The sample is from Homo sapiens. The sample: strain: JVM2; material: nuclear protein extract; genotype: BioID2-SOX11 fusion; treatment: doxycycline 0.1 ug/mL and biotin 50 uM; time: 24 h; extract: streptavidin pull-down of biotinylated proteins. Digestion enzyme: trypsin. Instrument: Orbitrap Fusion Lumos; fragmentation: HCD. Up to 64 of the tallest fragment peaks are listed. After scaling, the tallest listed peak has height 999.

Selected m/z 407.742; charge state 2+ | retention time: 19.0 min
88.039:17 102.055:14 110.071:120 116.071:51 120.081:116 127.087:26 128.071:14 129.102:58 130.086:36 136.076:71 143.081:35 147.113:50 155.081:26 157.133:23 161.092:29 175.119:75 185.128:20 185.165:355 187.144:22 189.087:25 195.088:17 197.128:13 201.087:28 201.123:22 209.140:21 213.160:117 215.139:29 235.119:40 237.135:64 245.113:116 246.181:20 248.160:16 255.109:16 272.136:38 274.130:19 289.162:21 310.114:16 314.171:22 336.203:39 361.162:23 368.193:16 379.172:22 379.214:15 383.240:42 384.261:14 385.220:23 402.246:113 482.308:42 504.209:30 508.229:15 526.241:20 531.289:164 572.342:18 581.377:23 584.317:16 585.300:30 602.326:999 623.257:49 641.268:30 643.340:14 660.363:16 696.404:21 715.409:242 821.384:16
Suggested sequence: VLAELNR 99%
Modifications: none | Cleavages seen: 6 of 6 | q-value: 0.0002 | From protein: Ribosomal oxygenase 1 (RIOX1, Q9H6W3) | Protein positions: 188-194 | Precursor neutral mass: 813.469 Da
Identified fragments:
- y1 +R, 175.12
- y2 +N, 289.16
- y3 +L, 402.25
- y4 +E, 531.29
- y5 +A, 602.33
- y6 +L, 715.41
- b2 +VL, 213.16
- y2-NH3, 272.14
- y3-NH3, 385.22
- y5-H2O, 584.32
- y5-NH3, 585.30
- a2, 185.17
- internal-LA-CO, 157.13
- internal-LA, 185.13
- internal-AE, 201.09
- internal-LAE, 314.17
- immonium E, 102.06
Probable second peptide in the scan: HPGSFDVVHVK (3+, m/z 407.88): y1 147.11, b2 235.12, y2 246.18, b4 379.17, y3 383.24, y4 482.31, b5 526.24, y5 581.38, b6 641.27, y6 696.40